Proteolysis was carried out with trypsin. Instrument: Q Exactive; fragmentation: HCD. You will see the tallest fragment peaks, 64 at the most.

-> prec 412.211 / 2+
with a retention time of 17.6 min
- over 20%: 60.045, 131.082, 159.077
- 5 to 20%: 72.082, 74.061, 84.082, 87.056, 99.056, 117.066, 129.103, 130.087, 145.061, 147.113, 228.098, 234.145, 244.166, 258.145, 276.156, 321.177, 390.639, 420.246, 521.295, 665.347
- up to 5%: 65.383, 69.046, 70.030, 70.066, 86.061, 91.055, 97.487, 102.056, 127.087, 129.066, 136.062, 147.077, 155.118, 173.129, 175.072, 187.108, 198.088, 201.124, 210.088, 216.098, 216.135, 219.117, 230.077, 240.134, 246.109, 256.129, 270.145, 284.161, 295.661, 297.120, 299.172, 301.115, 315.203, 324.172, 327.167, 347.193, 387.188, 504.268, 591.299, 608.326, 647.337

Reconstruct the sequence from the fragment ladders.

Precursor record: m/z 412.211 | charge 2+ | neutral mass 822.407 Da.

y ladder (C-terminus first), start = water + proton (19.018):
y1 147.113: +128.095 = K
y2 234.145: +87.032 = S
y3 321.177: +87.032 = S
y4 420.246: +99.069 = V
y5 521.295: +101.049 = T
y6 608.326: +87.031 = S
y7 665.347: +57.021 = G
Subtracting the last y ion from MH+: 158.07 = a mass that would fit A + S, or G + T

b series read N-terminus first; origin at a proton (1.007):
b2 159.077: +158.070 = a mass that would fit A + S, or G + T
b3 216.098: +57.021 = G

Sequence with mass gaps: [158.070]GSTVSSK.

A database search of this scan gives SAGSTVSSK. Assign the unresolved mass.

158.070 Da is SA, whose residues add up to 158.069.
Total: 822.408 Da calculated, 822.407 Da from the precursor.

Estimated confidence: near certain
Peak annotations:
* 147.113 = y1
* 234.145 = y2
* 321.177 = y3
* 420.246 = y4
* 521.295 = y5
* 608.326 = y6
* 665.347 = y7
* 159.077 = b2
* 216.098 = b3
* 129.103 = y1-18
* 130.087 = y1-17
* 216.135 = y2-18
* 504.268 = y5-17
* 591.299 = y6-17
* 295.661 = y6-18^2
* 647.337 = y7-18
* 324.172 = y7-18^2
* 198.088 = b3-18
* 60.045 = a1
* 131.082 = a2
* 117.066 = internal GS-28
* 129.066 = internal AG
* 145.061 = internal GS
* 147.077 = internal SS-28
* 173.129 = internal TV-28
* 175.072 = internal SS
* 187.108 = internal VS
* 201.124 = internal TV
* 228.098 = internal GST-18
* 246.109 = internal GST
* 72.082 = V immonium
* 74.061 = T immonium
* 84.082 = K-17 immonium